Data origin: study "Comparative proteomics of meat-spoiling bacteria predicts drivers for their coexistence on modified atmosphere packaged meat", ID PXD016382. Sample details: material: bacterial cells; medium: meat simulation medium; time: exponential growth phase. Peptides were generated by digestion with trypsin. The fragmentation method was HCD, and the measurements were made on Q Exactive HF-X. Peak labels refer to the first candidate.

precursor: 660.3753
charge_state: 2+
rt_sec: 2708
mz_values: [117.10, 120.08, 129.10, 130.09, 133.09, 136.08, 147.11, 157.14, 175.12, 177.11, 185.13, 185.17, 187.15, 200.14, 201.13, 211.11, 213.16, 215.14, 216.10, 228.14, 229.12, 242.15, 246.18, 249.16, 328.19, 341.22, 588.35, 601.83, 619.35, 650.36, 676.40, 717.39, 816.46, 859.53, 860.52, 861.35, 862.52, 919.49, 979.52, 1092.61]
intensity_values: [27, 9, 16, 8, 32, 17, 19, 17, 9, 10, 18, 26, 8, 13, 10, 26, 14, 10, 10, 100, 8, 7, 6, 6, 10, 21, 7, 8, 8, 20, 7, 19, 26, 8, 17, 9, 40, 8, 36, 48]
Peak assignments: y1 +K at 147.11, y2 +V at 246.18, y5 +NEV at 588.35, y6 +E at 717.39, y7 +V at 816.46, y8 +Y at 979.52, y9 +L at 1092.61, b2 +VQ at 228.14, b3 +L at 341.22, y1-H2O at 129.10, y1-NH3 at 130.09, y10-H2O^2 at 601.83, b2-NH3 at 211.11, a2 at 200.14, VE-CO internal at 201.13, VE internal at 229.12, QL internal at 242.15, EVV internal at 328.19, immonium Y at 136.08
Top hit: VQLYVENEVVK, probability 0.99
Modified residues: none | Theoretical neutral mass: 1318.7133 Da | Matched intensity: 56% | Bonds covered: 7 of 10 | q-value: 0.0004 | Taxon: Carnobacterium maltaromaticum | Order not fixed by the main ion series: V1-Q2, N7-V9